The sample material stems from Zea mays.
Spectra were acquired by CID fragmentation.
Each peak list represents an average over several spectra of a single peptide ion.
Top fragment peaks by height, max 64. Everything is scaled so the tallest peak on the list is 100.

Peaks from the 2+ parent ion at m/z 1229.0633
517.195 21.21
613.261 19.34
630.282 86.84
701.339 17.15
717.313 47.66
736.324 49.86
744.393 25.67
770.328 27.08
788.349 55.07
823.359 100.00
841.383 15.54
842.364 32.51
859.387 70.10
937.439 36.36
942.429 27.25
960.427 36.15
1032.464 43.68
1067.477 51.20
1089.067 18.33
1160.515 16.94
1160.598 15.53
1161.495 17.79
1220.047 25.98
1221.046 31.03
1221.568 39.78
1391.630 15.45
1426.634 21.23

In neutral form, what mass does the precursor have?
Subtract 1.00728 from the m/z and multiply the result by 2: 2456.112 Da.

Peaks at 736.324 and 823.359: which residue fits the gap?
Gap of 87.035 observed, consistent with residue mass 87.032 for serine (S).

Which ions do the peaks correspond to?
736.324 [y6] | 823.359 [y7 +S] | 1067.477 [y9 +ML] | 1426.634 [y12 +EMV] | 517.195 [b4] | 630.282 [b5 +L] | 717.313 [b6 +S] | 788.349 [b7 +A] | 859.387 [b8 +A] | 960.427 [b9 +T] | 1160.515 [b11 +AE] | 613.261 [b5-NH3] | 841.383 [b8-H2O] | 842.364 [b8-NH3] | 942.429 [b9-H2O] | 1220.047 [precursor-H2O²⁺]

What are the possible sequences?
1. MQEQLSAATAEMVMLSTEETEK 99%

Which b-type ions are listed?
b4, b5, b6, b7, b8, b9 and b11.

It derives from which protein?
Eukaryotic translation initiation factor 5 (EIF5, P55876), residues 248 to 269.